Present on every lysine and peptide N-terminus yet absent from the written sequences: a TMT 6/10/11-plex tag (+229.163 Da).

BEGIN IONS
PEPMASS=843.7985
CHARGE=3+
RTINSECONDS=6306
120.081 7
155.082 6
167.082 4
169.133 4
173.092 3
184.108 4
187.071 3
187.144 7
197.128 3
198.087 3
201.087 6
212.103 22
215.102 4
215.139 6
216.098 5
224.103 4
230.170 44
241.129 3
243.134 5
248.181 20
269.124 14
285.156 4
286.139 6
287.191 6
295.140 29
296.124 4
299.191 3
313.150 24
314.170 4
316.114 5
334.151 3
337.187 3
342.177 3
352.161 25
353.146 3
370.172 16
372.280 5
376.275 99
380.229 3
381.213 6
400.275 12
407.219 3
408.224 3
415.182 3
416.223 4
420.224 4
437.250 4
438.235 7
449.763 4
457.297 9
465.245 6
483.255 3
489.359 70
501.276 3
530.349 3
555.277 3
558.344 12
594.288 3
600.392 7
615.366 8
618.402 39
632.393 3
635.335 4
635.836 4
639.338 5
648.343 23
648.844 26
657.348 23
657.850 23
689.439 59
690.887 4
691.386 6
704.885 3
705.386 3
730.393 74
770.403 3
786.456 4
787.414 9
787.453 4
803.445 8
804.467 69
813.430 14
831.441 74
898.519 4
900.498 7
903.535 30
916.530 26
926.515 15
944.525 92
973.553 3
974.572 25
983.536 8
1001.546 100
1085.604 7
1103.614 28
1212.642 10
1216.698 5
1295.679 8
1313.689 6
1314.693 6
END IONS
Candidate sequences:
- GLGTGDTLGPNTIEAVDAEIK, 0.99
PTMs: only the fixed ones; Precursor error: -0.1 ppm; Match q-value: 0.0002; From protein: ATP-dependent zinc metalloprotease YME1L (YME1L, F3YDF1); Position in protein: 672-692; Species: Drosophila melanogaster; Precursor neutral mass: 2528.374 Da; Order not fixed by the main ion series: P10-N11
Labelled peaks: 1001.55 -> b9 | 376.28 -> y1 | 944.53 -> b8 | 730.39 -> b6 | 831.44 -> b7 | 489.36 -> y2 | 804.47 -> y5 | 689.44 -> y4 | 230.17 -> tag ion | 618.40 -> y3 | 903.54 -> y6 | 295.14 -> PNT-H2O internal | 1103.61 -> y8 | 916.53 -> a8 | 974.57 -> y7 | 313.15 -> PNT internal | 212.10 -> PN internal | 370.17 -> GPNT internal | 926.52 -> b8-H2O | 813.43 -> b7-H2O | 269.12 -> GPN internal | 558.34 -> b4 | 400.28 -> b2 | 1212.64 -> b11 | 457.30 -> b3 | 803.45 -> a7 | 615.37 -> b5 | 983.54 -> b9-H2O | 1295.68 -> b12-H2O | 900.50 -> y15²⁺ | 187.14 -> TL-CO internal | 1085.60 -> y8-H2O | 600.39 -> y3-H2O | 215.14 -> TL internal | 155.08 -> GP internal | 1314.69 -> b12 M+1 | 201.09 -> EA internal | 1313.69 -> b12 | 286.14 -> AVD internal | 287.19 -> b1 | 243.13 -> IE internal | 316.11 -> DAE internal | 216.10 -> NT internal | 1216.70 -> y9 | 372.28 -> a2 | 184.11 -> PN-CO internal | 215.10 -> VD internal | 786.46 -> y5-H2O | 314.17 -> IEA internal | 555.28 -> PNTIE internal | 187.07 -> DA internal | 198.09 -> NT-H2O internal | 173.09 -> EA-CO internal | 415.18 -> EAVD internal | 197.13 -> TL-H2O internal | 530.35 -> a4 | 973.55 -> a9

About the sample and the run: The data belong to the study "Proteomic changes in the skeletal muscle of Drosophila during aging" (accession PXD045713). Organism: Drosophila melanogaster. Conditions of this sample: run type: fraction series; strain: w1118; material: thorax (skeletal muscle), male; mixed conditions: age 1 week and 8 weeks; fraction: 9. enzyme=trypsin. Precursors were fragmented using HCD; instrument: Orbitrap Fusion.